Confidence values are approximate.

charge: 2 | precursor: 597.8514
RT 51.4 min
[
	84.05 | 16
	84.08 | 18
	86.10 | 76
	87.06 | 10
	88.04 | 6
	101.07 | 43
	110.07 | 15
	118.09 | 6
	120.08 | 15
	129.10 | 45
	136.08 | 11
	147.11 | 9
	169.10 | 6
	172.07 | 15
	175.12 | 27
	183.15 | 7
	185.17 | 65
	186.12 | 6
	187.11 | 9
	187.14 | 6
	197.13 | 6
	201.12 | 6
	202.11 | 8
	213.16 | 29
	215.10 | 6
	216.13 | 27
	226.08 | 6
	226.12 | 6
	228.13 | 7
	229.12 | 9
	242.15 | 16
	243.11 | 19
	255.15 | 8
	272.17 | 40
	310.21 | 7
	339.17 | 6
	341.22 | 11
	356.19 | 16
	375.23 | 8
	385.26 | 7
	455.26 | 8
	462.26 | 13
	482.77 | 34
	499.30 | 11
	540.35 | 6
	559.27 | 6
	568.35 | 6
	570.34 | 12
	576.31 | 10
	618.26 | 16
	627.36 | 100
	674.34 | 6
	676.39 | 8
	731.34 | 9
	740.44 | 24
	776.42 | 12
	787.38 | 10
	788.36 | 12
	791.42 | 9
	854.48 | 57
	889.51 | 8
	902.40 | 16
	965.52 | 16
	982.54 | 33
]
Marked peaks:
  84.05 imm Q-17
  86.10 imm L/I
  87.06 imm N
  101.07 imm Q
  175.12 y1
  185.17 a2
  213.16 b2
  228.13 internal-NL
  242.15 internal-LQ
  243.11 internal-QN
  255.15 y2-17
  272.17 y2
  341.22 b3
  356.19 internal-LQN
  385.26 y3
  455.26 b4
  499.30 y4
  540.35 a5
  568.35 b5
  570.34 y5
  627.36 y6
  740.44 y7
  854.48 y8
  965.52 y9-17
  982.54 y9
Peptide: VLQNLGANIPR
How sure: 0.99
Elemental formula: C52H91N17O15
Mass error: +0.2 ppm
Share of listed intensity explained: 60%
Backbone bonds with an ion: 9 of 10
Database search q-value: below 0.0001
Organism: Ectocarpus siliculosus
Measured neutral mass: 1193.688 Da
Another precursor seems to contribute: KEDVSIDVDQESGVLTVSGERK, 4+, precursor 598.31. Ions: y1 147.11, b5 559.27, y5 576.31, y7 776.42, b7 787.38, y8 889.51

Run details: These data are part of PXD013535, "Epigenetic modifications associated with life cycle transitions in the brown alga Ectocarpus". The sample material stems from Ectocarpus siliculosus. Proteolysis was carried out with trypsin. Fragment spectra were generated by HCD and measured on Q Exactive HF-X.